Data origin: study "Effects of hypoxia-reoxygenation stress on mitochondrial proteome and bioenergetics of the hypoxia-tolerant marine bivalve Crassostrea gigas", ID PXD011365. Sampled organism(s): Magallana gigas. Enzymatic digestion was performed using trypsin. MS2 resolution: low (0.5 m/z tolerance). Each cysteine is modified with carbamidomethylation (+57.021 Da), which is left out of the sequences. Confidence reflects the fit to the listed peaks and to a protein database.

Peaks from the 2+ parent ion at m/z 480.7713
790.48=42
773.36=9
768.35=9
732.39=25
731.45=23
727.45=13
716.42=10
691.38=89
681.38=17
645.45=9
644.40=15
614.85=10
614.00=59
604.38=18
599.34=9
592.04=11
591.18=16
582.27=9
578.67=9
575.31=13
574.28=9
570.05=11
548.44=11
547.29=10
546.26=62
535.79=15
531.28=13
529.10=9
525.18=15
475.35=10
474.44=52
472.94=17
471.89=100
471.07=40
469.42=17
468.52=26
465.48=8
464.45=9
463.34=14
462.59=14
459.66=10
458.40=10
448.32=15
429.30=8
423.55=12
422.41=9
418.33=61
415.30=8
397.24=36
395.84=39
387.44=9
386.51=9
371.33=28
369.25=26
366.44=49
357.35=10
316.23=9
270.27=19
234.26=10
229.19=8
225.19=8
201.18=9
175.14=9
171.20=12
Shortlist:
1. GLVSEIQSK: 99%
Chemical formula: C41H73N11O15
Calculated mass: 959.5288 Da
Bonds covered: 5 of 8
Peak identities: b2 (171.20) | y4-H2O 2+ (229.19) | y2 (234.26) | b3 (270.27) | b4 (357.35) | y7 2+ (395.84) | precursor-H2O 2+ (471.89) | b6 (599.34) | y5 (604.38) | y6 (691.38) | b7 (727.45) | y7 (790.48)